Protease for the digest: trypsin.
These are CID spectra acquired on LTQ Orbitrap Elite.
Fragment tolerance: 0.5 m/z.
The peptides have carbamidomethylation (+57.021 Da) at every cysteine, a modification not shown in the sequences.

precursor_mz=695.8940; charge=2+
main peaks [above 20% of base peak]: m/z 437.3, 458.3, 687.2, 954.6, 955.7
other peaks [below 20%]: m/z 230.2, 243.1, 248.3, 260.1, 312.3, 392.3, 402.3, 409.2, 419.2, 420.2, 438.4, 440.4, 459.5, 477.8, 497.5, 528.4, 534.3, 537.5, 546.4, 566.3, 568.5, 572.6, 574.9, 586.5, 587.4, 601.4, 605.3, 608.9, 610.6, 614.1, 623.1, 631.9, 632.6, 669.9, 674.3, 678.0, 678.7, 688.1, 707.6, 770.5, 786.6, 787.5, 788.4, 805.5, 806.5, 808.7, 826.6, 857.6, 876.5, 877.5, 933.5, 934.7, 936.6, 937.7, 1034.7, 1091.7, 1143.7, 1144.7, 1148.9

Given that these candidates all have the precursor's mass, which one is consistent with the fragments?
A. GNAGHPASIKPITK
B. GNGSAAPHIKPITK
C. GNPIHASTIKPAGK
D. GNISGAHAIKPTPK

A fits best.

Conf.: 99%
Labelled peaks: 230.2 [y2-18], 243.1 [b3], 248.3 [y2], 409.2 [a5], 419.2 [b5-18], 420.2 [b5-17], 437.3 [b5], 438.4 [b5 M+1], 440.4 [y4-18], 458.3 [y4], 534.3 [b6], 546.4 [y10(2+)], 568.5 [y5-18], 574.9 [y11(2+)], 586.5 [y5], 605.3 [b7], 623.1 [b13(2+)], 674.3 [b8-18], 687.2 [precursor-18(2+)], 786.6 [y7], 787.5 [b9-18], 805.5 [b9], 806.5 [b9 M+1], 857.6 [y8], 933.5 [b10], 936.6 [y9-18], 937.7 [y9-18 M+1], 954.6 [y9], 955.7 [y9 M+1], 1091.7 [y10], 1143.7 [b12], 1144.7 [b12 M+1]